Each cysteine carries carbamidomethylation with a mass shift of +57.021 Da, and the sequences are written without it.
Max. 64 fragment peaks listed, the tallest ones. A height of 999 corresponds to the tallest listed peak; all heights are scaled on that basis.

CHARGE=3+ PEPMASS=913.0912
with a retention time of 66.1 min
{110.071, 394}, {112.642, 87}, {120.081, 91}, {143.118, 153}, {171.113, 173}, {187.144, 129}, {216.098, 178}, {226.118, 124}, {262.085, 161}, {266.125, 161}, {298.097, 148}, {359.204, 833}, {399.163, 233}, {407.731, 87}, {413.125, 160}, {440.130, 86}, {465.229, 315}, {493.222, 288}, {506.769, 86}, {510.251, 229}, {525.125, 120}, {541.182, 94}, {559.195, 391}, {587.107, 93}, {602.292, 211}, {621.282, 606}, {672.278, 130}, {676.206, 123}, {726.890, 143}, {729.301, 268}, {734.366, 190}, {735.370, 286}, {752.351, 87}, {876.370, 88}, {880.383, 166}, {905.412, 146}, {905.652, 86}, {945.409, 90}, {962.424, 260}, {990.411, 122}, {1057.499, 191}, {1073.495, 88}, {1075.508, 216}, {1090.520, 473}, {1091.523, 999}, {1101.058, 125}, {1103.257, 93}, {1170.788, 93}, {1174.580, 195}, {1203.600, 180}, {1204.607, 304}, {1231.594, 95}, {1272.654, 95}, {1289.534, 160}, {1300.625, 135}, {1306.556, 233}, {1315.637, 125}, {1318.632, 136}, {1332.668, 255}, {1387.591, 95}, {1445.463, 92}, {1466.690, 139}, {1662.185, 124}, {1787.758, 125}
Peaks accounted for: y4 (399.163), y5 (559.195), y6 (672.278), y7 (729.301), y8 (876.370), y9 (990.411), y12 (1306.556), b2 (171.113), b9 (962.424), b10 (1075.508), b11 (1174.580), b12 (1231.594), b13 (1318.632), y5-H2O (541.182), y12-NH3 (1289.534), b9-NH3 (945.409), b10-H2O (1057.499), b13-H2O (1300.625), a2 (143.118), a12 (1203.600), int(CHD) (413.125), imm H (110.071), imm F (120.081)
Rank 1: GLTCEGDKTIVGSITNTNFGICHDAG
ID confidence: 99%
Runners-up: none in contention
Precursor error: +1.3 ppm | Matched intensity: 33% | From protein: Colipase (CLPS, P04118) | Protein positions: 83-108 | Taxon: Homo sapiens | Observed mass: 2736.252 Da | Residues the ladder does not order: G1-L2, T3-T9, T15-T17, H23-G26

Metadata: Species: Homo sapiens. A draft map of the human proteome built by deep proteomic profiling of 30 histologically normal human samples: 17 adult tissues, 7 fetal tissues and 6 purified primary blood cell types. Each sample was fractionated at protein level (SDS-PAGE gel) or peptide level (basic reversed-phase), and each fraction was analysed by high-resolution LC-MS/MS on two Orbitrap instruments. Sample details: clinical group: histologically normal; time: adult; material: pancreas; extract: basic reversed-phase peptide fractionation; method: basic reversed-phase fractionation, LTQ Orbitrap Elite; fraction: 16. Fragmentation by HCD.